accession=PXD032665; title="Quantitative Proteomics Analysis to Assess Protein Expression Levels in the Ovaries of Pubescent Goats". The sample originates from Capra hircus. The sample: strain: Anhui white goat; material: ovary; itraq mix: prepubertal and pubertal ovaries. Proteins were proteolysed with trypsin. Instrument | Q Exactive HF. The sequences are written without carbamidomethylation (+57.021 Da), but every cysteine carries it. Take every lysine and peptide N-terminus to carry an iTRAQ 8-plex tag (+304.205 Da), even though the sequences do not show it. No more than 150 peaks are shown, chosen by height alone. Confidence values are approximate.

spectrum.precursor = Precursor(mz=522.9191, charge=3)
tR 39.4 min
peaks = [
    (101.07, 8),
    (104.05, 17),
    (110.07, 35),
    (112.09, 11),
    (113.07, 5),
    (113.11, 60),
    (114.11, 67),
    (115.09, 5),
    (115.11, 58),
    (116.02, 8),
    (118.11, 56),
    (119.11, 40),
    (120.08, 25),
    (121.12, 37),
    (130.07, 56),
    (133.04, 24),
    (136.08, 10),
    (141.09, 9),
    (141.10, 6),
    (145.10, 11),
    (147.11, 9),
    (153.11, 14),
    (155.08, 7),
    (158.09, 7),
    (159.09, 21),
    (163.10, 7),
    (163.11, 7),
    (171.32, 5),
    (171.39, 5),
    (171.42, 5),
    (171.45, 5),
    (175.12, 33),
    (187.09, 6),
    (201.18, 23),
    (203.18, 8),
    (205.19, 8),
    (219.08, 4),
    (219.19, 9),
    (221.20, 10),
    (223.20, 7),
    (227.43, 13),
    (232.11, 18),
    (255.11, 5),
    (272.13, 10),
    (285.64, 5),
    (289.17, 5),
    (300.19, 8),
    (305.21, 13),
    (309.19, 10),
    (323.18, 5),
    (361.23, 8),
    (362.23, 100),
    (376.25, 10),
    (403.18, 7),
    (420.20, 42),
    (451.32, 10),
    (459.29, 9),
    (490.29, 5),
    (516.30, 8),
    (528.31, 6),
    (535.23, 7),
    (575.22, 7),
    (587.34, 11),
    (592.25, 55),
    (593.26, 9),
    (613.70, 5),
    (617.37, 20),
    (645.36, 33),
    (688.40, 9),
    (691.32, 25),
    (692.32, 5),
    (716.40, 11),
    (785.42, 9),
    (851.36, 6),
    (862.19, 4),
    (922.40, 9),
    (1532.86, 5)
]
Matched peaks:
- y1, 175.12
- y2, 289.17
- y3, 420.20
- y4, 535.23
- y5, 592.25
- y6, 691.32
- y7, 851.36
- y8, 922.40
- b1, 362.23
- b2, 459.29
- b3, 645.36
- b4, 716.40
- y1-NH3, 158.09
- y2-NH3, 272.13
- y3-NH3, 403.18
- y5-NH3, 575.22
- a3, 617.37
- imm M, 104.05
- imm R-NH3, 112.09
- imm C(cam), 133.04
- imm W, 159.09
- cleaved tag, 305.21
- tag reporter, 113.11
- tag reporter, 114.11
- tag reporter, 115.11
- tag reporter, 118.11
- tag reporter, 119.11
- tag reporter, 121.12
Top candidate: GPWACVGDMNR, 99%
Elemental formula: C59[13C]7H103N20[15N]O19S2; Calculated monoisotopic mass: 1565.7386 Da; Matched intensity: 62%; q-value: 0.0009